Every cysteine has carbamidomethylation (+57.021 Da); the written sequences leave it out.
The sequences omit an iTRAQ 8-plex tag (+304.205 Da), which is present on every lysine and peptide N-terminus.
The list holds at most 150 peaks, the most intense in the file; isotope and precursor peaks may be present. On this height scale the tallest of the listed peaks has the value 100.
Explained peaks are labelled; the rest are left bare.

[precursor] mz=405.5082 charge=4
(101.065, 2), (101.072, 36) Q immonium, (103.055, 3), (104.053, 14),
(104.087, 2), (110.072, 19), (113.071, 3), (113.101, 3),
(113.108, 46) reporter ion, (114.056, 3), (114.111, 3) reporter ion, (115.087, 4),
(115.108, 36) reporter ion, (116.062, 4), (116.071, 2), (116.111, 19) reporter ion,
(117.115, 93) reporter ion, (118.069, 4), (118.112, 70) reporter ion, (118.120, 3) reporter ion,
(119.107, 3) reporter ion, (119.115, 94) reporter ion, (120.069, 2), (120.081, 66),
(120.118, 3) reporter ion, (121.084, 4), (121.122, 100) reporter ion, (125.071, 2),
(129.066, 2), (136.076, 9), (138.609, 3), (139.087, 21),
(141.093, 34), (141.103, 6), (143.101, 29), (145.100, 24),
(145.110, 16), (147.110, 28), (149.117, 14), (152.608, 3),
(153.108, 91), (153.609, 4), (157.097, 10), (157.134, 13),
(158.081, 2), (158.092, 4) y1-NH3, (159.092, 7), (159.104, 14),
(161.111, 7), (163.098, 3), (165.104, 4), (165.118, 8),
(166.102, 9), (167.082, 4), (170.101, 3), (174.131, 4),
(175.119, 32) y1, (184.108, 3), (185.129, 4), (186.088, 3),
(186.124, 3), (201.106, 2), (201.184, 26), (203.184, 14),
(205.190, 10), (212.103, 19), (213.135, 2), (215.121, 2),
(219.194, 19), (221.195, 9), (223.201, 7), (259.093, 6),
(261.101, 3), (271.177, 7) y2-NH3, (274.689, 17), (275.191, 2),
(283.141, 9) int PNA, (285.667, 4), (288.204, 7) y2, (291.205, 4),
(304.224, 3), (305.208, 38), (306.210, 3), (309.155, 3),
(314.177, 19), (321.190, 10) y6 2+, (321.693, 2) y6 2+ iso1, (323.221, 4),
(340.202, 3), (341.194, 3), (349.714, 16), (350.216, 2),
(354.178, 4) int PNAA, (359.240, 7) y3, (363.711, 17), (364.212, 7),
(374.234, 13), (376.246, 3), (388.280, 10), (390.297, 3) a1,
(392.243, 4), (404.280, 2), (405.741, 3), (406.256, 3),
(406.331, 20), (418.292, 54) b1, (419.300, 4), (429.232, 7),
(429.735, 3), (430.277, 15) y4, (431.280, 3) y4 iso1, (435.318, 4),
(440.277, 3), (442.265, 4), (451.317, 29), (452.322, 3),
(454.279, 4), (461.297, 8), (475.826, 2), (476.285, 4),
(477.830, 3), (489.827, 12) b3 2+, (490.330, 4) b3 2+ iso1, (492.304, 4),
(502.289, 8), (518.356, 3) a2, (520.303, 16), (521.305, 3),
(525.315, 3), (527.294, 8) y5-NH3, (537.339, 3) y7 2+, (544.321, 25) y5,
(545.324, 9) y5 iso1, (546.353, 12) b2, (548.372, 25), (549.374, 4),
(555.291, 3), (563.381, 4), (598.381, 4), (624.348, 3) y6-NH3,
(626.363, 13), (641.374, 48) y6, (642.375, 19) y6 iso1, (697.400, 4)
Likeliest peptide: LQKPNAAIR
Match confidence: 99%
Mods: only the fixed ones | Elemental formula: C58[13C]14H127N21[15N]2O18 | Monoisotopic mass: 1618.0140 Da | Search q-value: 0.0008 | Observed mass: 1618.004 Da

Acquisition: The proteins underwent trypsin digestion. Measurements were performed with Q Exactive as the instrument.